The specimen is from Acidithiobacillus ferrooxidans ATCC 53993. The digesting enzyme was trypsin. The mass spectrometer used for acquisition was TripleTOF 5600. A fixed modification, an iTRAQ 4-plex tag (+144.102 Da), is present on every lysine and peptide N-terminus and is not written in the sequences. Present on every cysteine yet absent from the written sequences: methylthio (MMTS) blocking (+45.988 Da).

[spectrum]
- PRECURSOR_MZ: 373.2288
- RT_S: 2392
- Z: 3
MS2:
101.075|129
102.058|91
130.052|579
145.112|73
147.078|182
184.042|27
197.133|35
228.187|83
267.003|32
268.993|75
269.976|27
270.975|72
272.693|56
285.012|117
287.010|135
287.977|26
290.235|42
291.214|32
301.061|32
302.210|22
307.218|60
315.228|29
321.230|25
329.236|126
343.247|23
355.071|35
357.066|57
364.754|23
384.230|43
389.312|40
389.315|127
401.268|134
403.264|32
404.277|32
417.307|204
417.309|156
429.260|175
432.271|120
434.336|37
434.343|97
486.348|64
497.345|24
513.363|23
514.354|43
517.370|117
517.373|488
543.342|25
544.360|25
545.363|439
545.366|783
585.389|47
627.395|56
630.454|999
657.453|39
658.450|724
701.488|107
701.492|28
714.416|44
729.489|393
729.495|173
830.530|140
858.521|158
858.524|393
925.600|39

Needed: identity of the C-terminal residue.
It is glutamine (Q).

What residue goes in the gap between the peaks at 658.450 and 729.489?
gap=71.039; residue=alanine (A); residue mass=71.037

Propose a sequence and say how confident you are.
KQIAEIQ
Estimated confidence: 0.99
Other candidates: n/a

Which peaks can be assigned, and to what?
630.454 = a3, 545.366 = b2, 658.450 = b3, 130.052 = y1-NH3, 858.524 = b5, 729.489 = b4, 417.307 = b1, 147.078 = y1, 830.530 = a5, 517.370 = a2, 389.312 = a1, 701.492 = a4

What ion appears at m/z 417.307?
That's b1 at m/z 417.307, in other words the first residue (K), charge 1+.